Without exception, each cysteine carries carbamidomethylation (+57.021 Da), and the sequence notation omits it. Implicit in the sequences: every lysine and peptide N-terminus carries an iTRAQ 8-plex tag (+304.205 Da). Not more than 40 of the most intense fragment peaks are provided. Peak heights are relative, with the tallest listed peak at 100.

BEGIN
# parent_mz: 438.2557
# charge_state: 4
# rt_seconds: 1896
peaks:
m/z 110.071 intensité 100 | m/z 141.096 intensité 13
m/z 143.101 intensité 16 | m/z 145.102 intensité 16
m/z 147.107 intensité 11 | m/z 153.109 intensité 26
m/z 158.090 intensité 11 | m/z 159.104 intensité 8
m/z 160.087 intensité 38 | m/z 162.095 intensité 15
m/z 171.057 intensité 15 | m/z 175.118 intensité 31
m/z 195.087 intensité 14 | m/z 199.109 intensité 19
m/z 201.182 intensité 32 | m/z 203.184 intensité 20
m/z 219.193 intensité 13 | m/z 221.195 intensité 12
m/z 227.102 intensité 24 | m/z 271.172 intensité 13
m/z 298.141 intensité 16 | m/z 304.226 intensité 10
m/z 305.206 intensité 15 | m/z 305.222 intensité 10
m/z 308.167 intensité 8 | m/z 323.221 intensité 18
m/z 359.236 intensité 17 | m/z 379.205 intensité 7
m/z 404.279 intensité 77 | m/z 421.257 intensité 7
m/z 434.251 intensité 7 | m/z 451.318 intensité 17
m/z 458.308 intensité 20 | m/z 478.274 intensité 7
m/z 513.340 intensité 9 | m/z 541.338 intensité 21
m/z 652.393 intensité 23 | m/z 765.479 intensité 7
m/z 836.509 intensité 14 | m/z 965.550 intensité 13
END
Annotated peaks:
mz,ion
175.118,y1+ +R
359.236,y3+ +AL
458.308,y4+ +V
652.393,y6+ +GH
765.479,y7+ +L
836.509,y8+ +A
965.550,y9+ +E
404.279,b1+ +V
541.338,b2+ +H
271.172,b2++
158.090,y1-NH3+
513.340,a2+
195.087,internal GH
199.109,internal PE-CO
227.102,internal PE
298.141,internal PEA
379.205,internal ALGH
421.257,internal HVAL
110.071,immonium H
Candidate sequences: {"VHFPEALGHVALR": 0.99}
PTMs: only the fixed ones; Molecular formula: C74[13C]7H128N23[15N]O19; Calculated mass: 1748.9993 Da; Matched intensity: 58%; Bond coverage: 9 of 12; Protein: Membrane-associated phosphatidylinositol transfer protein 1 (Pitpnm1, O35954); Residues: 466-478

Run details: Source organism: Mus musculus. Sample conditions: material: cultured fibroblast cells; time: 24 h treatment; medium: DMEM with 10% fetal bovine serum; mixed in run: normal NIH-3T3 and Ras-transformed NIH-3T3 cells treated with vehicle (DMSO), geldanamycin, PU-H71 or pochoxime A. Protease: trypsin. What were the spectra measured on? TripleTOF 5600.